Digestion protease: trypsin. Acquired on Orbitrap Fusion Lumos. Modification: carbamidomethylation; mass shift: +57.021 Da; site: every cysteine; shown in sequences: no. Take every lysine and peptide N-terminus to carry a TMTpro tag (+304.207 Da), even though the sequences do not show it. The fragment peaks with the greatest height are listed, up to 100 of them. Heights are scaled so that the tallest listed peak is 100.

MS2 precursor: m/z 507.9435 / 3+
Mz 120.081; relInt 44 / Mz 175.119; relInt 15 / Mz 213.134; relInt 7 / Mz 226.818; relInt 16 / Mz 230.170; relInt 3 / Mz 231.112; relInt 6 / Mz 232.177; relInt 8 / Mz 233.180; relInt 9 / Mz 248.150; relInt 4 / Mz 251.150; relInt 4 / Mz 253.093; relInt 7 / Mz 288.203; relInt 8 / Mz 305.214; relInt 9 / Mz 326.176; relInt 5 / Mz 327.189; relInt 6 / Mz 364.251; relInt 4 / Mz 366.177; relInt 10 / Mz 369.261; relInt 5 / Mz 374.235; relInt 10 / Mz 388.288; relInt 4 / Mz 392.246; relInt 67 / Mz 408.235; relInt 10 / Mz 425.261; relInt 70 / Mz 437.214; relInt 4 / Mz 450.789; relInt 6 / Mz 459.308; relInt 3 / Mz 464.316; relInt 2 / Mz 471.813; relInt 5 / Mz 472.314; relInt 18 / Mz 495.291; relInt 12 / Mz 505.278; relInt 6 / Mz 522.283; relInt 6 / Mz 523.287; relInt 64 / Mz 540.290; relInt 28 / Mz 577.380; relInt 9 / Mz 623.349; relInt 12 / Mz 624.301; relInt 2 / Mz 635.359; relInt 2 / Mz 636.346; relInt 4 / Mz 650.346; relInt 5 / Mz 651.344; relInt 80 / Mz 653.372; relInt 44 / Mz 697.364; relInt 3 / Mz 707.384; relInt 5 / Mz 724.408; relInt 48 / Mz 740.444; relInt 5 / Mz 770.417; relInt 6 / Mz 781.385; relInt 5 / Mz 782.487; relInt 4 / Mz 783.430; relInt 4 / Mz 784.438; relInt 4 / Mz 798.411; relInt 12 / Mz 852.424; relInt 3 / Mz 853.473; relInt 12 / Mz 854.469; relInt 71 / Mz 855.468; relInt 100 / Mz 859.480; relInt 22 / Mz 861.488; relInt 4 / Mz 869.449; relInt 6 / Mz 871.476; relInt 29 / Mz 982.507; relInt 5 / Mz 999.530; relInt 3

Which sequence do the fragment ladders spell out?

A neutral mass of 1520.809 Da follows from the precursor at m/z 507.9435 with charge 3+.

From a start of water plus a proton (19.018), the y ions read from the C-terminal end:
y1 175.119: +156.101 = R
y2 288.203: +113.084 = L/I
y3 425.261: +137.058 = H
y4 540.290: +115.029 = D
y5 653.372: +113.082 = L/I
y6 724.408: +71.036 = A
y7 871.476: +147.068 = F
y8 999.530: +128.054 = Q
Delta mass, final y ion to intact peptide (MH+): 522.29 = perhaps A + M(+15.99), or M + S, after taking off the terminal +304.21 (order unknown)

b ladder (N-terminus first), start = proton (1.007):
b1 392.246: +391.239 = S with the terminal +304.21
b2 523.287: +131.041 = M
b3 651.344: +128.057 = Q
b4 798.411: +147.067 = F
b5 869.449: +71.038 = A

This spectrum was matched to SMQFALDHLR, which has a computed mass of 1520.809 Da. The masses do not tell L from I, so that choice is not read from the ladders.

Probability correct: 99%
Peak labels: 651.344 -> b3, 425.261 -> y3, 392.246 -> b1, 523.287 -> b2, 724.408 -> y6, 120.081 -> immonium F, 653.372 -> y5, 871.476 -> y7, 540.290 -> y4, 175.119 -> y1, 623.349 -> a3, 798.411 -> b4, 495.291 -> a2, 853.473 -> y7-H2O, 408.235 -> y3-NH3, 366.177 -> internal LDH, 305.214 -> tag ion, 288.203 -> y2, 213.134 -> y3++, 253.093 -> internal DH, 505.278 -> b2-H2O, 327.189 -> y5++, 522.283 -> y4-H2O, 869.449 -> b5, 770.417 -> a4, 982.507 -> y8-NH3, 781.385 -> b4-NH3, 707.384 -> y6-NH3, 364.251 -> a1, 251.150 -> internal HL, 636.346 -> y5-NH3, 437.214 -> internal ALDH, 852.424 -> b5-NH3, 999.530 -> y8, 635.359 -> y5-H2O